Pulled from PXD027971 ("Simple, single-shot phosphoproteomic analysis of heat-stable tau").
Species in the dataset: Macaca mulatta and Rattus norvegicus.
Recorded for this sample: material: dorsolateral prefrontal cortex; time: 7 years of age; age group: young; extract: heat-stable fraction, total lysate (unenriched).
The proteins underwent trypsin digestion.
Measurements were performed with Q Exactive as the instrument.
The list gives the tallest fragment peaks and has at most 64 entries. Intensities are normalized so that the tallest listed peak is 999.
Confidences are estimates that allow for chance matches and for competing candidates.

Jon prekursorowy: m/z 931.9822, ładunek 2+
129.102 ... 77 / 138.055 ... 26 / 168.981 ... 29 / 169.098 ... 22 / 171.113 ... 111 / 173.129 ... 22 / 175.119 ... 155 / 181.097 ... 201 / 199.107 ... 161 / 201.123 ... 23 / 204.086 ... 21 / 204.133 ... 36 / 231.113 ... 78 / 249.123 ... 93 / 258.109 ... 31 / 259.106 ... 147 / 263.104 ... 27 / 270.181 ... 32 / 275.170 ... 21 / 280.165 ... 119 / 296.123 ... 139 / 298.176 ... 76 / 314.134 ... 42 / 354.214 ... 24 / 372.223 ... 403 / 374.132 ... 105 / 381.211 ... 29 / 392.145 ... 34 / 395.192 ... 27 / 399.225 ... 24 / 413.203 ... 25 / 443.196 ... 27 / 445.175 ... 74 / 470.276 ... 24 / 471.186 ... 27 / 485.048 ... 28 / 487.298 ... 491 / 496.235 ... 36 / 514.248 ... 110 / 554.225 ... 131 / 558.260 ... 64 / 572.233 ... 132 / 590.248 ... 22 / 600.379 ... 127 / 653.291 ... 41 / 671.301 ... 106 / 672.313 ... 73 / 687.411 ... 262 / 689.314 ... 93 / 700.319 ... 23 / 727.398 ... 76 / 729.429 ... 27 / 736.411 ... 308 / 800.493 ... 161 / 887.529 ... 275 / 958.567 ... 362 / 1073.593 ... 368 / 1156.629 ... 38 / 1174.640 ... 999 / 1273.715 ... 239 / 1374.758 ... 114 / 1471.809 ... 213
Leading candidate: EFDPTVTDASLSLPSKR
Probability: 99%
Other candidates: none found
Calculated monoisotopic mass: 1861.9422 Da | Backbone bonds with an ion: 12 of 16 | Neutral mass: 1861.950 Da
Interpreted peaks:
int. PT-28: 171.113
int. TV-28: 173.129
y1: 175.119
int. PT-18: 181.097
int. PT: 199.107
int. TV: 201.123
a2: 249.123
b2-18: 259.106
int. FD: 263.104
int. PTV-18: 280.165
int. DPT-18: 296.123
int. PTV: 298.176
int. DPT: 314.134
b3-18: 374.132
b3: 392.145
int. PTVT: 399.225
int. DPTV: 413.203
y4-17: 470.276
b4-18: 471.186
y4: 487.298
int. PTVTD: 514.248
b5-18: 572.233
b5: 590.248
y5: 600.379
b6-18: 671.301
y6: 687.411
b6: 689.314
y14-18(2+): 727.398
y14(2+): 736.411
y7: 800.493
y8: 887.529
y9: 958.567
y10: 1073.593
y11-18: 1156.629
y11: 1174.640
y12: 1273.715
y13: 1374.758
y14: 1471.809